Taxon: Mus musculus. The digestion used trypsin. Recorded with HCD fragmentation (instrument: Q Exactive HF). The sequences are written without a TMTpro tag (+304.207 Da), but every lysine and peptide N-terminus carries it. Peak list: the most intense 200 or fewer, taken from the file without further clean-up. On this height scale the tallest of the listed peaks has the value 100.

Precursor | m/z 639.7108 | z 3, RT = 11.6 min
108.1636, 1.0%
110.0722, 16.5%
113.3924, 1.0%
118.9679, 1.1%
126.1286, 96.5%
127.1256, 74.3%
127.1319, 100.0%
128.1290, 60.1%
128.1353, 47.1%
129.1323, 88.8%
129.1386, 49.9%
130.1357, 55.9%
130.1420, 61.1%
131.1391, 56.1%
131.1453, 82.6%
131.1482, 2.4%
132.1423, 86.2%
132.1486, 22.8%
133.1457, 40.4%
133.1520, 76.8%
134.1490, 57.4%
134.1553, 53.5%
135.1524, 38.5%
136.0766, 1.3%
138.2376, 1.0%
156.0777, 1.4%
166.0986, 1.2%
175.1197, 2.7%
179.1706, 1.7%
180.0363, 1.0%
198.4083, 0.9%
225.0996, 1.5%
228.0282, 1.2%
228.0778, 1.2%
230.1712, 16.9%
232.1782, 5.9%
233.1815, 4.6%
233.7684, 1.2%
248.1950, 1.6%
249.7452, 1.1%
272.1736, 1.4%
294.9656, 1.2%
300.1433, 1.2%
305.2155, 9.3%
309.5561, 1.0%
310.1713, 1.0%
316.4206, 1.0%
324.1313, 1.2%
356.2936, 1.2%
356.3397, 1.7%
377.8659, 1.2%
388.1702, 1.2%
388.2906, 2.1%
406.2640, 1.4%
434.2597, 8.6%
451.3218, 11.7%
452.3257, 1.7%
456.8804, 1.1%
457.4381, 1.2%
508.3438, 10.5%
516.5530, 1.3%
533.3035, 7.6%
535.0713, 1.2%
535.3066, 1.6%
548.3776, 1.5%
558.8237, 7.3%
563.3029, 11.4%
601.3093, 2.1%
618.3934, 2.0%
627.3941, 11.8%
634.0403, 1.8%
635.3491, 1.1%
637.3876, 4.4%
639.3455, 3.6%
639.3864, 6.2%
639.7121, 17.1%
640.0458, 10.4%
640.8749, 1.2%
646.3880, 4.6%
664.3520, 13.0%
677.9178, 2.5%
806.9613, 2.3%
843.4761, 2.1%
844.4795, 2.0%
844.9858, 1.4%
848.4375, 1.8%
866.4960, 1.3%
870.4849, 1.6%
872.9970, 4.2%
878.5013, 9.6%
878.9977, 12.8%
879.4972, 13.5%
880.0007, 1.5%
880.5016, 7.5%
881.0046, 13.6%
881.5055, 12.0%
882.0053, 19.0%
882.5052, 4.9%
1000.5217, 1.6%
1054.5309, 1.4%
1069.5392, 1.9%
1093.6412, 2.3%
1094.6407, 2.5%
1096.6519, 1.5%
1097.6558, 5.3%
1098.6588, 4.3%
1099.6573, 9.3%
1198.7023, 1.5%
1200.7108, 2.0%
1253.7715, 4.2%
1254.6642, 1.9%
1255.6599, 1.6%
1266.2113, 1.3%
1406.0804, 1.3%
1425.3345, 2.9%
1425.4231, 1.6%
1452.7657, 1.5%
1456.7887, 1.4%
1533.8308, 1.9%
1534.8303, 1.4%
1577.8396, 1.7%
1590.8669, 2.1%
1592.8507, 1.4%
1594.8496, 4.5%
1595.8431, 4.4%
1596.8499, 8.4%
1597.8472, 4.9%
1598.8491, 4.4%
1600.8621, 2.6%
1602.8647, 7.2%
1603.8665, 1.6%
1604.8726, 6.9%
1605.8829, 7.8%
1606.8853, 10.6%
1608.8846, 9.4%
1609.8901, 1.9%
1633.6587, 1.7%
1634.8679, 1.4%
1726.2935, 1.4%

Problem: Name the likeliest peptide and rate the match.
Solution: EETPSKEGK - 99%

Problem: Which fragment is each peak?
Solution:
127.13: tag reporter
126.13: tag reporter
129.13: tag reporter
132.14: tag reporter
131.15: tag reporter
133.15: tag reporter
127.13: tag reporter
130.14: tag reporter
128.13: tag reporter
134.15: tag reporter
131.14: tag reporter
130.14: tag reporter
134.16: tag reporter
129.14: tag reporter
128.14: tag reporter
133.15: tag reporter
135.15: tag reporter
132.15: tag reporter
639.71: precursor+++
664.35: b3
627.39: y6++
451.32: y1
563.30: b2
508.34: y2
640.05: precursor+++ isotope
305.22: cleaved tag
434.26: b1
637.39: y3
1253.77: y6
677.92: y7++
131.15: tag reporter
618.39: y6-H2O++
848.44: b5
634.04: precursor-NH3+++
452.33: y1 isotope
535.31: a2
406.26: a1

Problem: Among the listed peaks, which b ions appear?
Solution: b1, b2, b3 and b5.

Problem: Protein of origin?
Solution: MAGUK p55 subfamily member 7 (Mpp7, Q8BVD5), residues 222 to 230.

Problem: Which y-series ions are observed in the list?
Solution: y1, y2, y3, y6 and y7.